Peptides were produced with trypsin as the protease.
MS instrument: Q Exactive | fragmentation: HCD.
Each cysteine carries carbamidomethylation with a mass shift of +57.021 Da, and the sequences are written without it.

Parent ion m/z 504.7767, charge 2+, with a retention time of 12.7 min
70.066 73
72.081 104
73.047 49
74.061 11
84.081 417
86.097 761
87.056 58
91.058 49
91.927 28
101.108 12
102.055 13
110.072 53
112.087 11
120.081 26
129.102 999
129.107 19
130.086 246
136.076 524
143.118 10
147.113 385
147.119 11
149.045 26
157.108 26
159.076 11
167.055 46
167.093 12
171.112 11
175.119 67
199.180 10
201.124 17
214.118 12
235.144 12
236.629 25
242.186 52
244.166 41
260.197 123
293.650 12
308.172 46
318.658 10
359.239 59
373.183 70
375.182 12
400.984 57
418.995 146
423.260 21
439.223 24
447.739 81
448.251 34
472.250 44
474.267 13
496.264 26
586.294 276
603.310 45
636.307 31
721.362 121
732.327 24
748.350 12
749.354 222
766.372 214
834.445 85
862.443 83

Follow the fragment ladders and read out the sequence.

Precursor neutral mass is 1007.539 Da (m/z 504.7767, charge state 2+).

y ladder as read from the C-terminus, with water plus a proton (19.018) as the base:
y1 147.113: +128.095 = K
y2 260.197: +113.084 = L/I
y3 423.260: +163.063 = Y
Whole peptide (MH+) minus the last y ion: 585.29 = residues not identified by this step

Start at 1.007 (a proton) and follow the b series from the N-terminus:
b? 373.183: +372.176 = a gap consistent with W + W
b? 472.250: +99.067 = V
b? 586.294: +114.044 = N
b? 749.354: +163.060 = Y
b? 862.443: +113.089 = L/I
End of the b ladder to MH+ - H2O: 128.09 = K

Putting the steps together: <gap 372.176>VNYLK. This is not a full sequence. Read L as L or I.

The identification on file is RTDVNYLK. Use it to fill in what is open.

372.176: RTD, 372.176 by calculation
Calculated mass 1007.540 Da; observed 1007.539 Da.

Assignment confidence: 0.98
Fragment ions: 72.081: V immonium, 74.061: T immonium, 84.081: K-NH3 immonium, 86.097: L/I immonium, 87.056: N immonium, 101.108: K immonium, 112.087: R-NH3 immonium, 129.102: y1-H2O, 130.086: y1-NH3, 136.076: Y immonium, 147.113: y1, 214.118: internal VN, 236.629: b4^2+, 242.186: y2-H2O, 260.197: y2, 293.650: b5^2+, 373.183: b3, 375.182: b6^2+, 423.260: y3, 472.250: b4, 496.264: p-NH3^2+, 586.294: b5, 721.362: a6, 732.327: b6-NH3, 749.354: b6, 834.445: a7, 862.443: b7